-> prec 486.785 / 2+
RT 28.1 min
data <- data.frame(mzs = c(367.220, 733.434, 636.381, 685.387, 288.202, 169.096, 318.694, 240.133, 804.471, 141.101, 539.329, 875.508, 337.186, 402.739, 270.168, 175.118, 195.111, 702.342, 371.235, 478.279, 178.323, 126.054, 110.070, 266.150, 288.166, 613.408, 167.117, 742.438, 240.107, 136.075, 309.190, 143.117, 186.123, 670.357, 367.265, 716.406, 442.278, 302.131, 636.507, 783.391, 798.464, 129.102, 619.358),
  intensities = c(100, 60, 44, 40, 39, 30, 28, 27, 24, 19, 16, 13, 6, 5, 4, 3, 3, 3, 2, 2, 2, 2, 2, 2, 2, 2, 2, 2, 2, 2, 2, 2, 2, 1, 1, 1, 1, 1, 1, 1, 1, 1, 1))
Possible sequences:
  PAAPPPAPVR (very strong, 99%)
Modifications: none
Calculated mass: 971.5553 Da
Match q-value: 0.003
Observed mass: 971.555 Da
Order taken from the database: P8-V9
Fragment matches:
141.101 a2
167.117 int(PP-CO)
169.096 b2
175.118 y1
195.111 int(PP)
240.133 b3
266.150 int(APP)
270.168 y5^2+
309.190 a4
318.694 y6^2+
337.186 b4
367.220 y7^2+
371.235 y3
402.739 y8^2+
442.278 y4
539.329 y5
619.358 y6-NH3
636.381 y6
716.406 y7-NH3
733.434 y7
804.471 y8
875.508 y9

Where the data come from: Species in the dataset: Yarrowia lipolytica and Rhodotorula toruloides. Experimental condition: strain: IFO0880; material: cells; method: label-free data-dependent acquisition, Orbitrap Fusion Lumos. Proteolysis: trypsin. Ion dissociation was performed by HCD.